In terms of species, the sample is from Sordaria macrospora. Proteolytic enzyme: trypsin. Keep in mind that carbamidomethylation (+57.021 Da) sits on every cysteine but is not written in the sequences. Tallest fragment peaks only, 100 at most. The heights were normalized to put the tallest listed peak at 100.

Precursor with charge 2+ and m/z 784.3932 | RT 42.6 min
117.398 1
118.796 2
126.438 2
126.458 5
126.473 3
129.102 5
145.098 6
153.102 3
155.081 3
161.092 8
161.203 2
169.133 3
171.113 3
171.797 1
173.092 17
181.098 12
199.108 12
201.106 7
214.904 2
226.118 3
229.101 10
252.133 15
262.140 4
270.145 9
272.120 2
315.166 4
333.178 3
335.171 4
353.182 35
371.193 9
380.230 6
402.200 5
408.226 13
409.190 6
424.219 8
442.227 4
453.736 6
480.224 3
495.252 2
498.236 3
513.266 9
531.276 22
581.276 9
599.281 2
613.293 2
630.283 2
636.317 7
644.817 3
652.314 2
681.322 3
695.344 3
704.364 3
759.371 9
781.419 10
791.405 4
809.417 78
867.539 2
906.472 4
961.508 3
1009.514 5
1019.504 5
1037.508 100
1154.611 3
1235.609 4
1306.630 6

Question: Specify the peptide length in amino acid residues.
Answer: 17 residues.

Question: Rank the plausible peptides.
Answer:
  KADSPGGPVPMPTATAA (prob. 0.99)

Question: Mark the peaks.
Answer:
161.092	y2
262.140	y3
333.178	y4
531.276	y6
759.371	y8
315.166	b3
402.200	b4
613.293	b7
809.417	b9
906.472	b10
453.736	b10^2
1037.508	b11
1235.609	b13
1306.630	b14
513.266	y6-18
791.405	b9-18
1019.504	b11-18
644.817	b14-18^2
695.344	b15-18^2
781.419	a9
1009.514	a11
145.098	int TA-28
155.081	int PG
171.113	int PT-28
173.092	int TA
181.098	int PT-18
199.108	int PT
201.106	int PM-28
229.101	int PM
252.133	int PTA-18
270.145	int PTA
371.193	int PTAT
408.226	int PGGPV
442.227	int PTATA
498.236	int PMPTA

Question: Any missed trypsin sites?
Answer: 1 (after K1).

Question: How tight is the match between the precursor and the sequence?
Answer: Using the theoretical m/z of 784.3929, one obtains an error of +0.4 ppm.